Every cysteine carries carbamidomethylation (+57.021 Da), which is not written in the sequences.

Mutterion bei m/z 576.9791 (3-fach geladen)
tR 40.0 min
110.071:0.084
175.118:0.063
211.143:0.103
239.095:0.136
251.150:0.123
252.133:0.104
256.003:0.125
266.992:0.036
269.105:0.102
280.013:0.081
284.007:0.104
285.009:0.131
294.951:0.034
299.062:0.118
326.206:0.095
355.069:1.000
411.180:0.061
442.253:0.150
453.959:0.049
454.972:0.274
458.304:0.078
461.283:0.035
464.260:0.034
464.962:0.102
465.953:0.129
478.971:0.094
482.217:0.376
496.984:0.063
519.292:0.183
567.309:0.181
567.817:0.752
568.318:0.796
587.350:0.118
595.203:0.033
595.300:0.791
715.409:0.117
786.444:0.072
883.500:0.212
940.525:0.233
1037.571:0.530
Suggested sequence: HMAAALPPGPAQEAIVR (confidence 99%)
Chemical formula: C76H125N23O21S
Precursor mass error: +0.8 ppm
Matched intensity: 65%
Cleavages seen: 12 of 16
Protein: NF-kappa-B inhibitor delta (NFKBID, Q8NI38)
Protein positions: 249-265
Protein's organism: Homo sapiens
Neutral mass: 1727.915 Da
Stretches of unproven order: H1-M2, A14-V16
What each peak is: imm. H 110.07; y1+ 175.12; internal-LP 211.14; internal-PPG 252.13; b2+ 269.11; b4+ 411.18; y8++ 442.25; y4+ 458.30; b5+ 482.22; y10++ 519.29; a6+ 567.31; y11++ 567.82; y11++ M+1 568.32; y5+ 587.35; b6+ 595.30; y6+ 715.41; y7+ 786.44; y8+ 883.50; y9+ 940.53; y10+ 1037.57

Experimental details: The sample material stems from Homo sapiens. Dissociation method: HCD.